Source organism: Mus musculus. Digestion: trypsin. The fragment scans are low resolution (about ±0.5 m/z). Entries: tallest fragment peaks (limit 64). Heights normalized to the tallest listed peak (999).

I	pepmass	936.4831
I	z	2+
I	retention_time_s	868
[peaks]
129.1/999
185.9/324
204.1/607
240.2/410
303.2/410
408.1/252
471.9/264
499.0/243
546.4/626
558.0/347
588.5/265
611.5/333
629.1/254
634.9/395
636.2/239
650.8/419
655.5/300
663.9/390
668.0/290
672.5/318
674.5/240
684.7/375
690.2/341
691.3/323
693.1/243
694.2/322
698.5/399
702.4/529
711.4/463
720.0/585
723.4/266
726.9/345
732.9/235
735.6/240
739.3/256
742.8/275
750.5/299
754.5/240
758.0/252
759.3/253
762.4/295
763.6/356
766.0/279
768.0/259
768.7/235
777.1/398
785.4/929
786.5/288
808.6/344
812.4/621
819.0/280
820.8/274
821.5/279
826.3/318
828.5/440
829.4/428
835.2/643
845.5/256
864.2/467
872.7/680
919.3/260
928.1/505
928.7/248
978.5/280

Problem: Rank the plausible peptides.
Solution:
#1 KQTENARPSGEKENVGK (99%)

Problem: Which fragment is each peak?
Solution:
m/z 129.1: y(1)-H2O
m/z 204.1: y(2)
m/z 240.2: b(2)-NH3
m/z 303.2: y(3)
m/z 546.4: y(5)
m/z 672.5: b(6)
m/z 674.5: y(6)
m/z 758.0: y(14)++
m/z 808.6: y(15)++
m/z 828.5: b(7)
m/z 872.7: y(16)++

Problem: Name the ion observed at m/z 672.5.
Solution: m/z 672.5, ion b(6), the first 6 residues (KQTENA), charge 1+.